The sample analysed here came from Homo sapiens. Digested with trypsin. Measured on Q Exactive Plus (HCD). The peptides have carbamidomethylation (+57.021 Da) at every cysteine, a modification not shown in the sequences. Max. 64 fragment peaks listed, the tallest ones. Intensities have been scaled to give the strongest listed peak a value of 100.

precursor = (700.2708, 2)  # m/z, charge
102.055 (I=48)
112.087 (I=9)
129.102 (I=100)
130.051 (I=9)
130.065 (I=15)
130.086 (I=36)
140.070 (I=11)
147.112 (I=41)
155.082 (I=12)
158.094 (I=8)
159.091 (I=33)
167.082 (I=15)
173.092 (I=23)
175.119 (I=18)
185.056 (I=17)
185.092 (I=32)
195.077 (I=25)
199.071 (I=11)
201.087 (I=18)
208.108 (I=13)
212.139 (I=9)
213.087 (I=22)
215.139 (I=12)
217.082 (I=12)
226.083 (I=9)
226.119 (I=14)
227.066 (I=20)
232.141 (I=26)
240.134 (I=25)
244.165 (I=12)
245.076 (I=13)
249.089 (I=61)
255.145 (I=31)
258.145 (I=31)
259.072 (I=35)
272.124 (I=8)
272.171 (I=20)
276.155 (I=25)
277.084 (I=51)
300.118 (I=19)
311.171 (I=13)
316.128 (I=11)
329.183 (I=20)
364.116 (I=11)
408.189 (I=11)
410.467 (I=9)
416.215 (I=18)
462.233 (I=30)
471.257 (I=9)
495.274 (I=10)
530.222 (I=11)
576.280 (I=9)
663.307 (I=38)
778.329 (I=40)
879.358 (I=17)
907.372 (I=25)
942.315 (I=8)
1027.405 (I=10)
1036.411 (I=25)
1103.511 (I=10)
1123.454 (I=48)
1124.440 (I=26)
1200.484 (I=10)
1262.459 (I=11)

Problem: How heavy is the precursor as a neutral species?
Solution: 1398.527 Da, found by subtracting 1.00728 from the m/z and multiplying the difference by 2.

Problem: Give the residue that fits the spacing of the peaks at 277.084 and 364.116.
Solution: Taking the difference yields 87.032, in agreement with serine (S), residue mass 87.032.

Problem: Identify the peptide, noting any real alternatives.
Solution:
1) M(+15.99)ESEEDSNWEK, 99%

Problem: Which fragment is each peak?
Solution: 147.112: y1 | 276.155: y2 | 462.233: y3 | 576.280: y4 | 663.307: y5 | 778.329: y6 | 907.372: y7 | 1036.411: y8 | 1123.454: y9 | 277.084: b2 | 364.116: b3 | 129.102: y1-H2O | 130.086: y1-NH3 | 258.145: y2-H2O | 213.087: b2-CH4SO | 259.072: b2-H2O | 300.118: b3-CH4SO | 249.089: a2 | 102.055: imm E | 159.091: imm W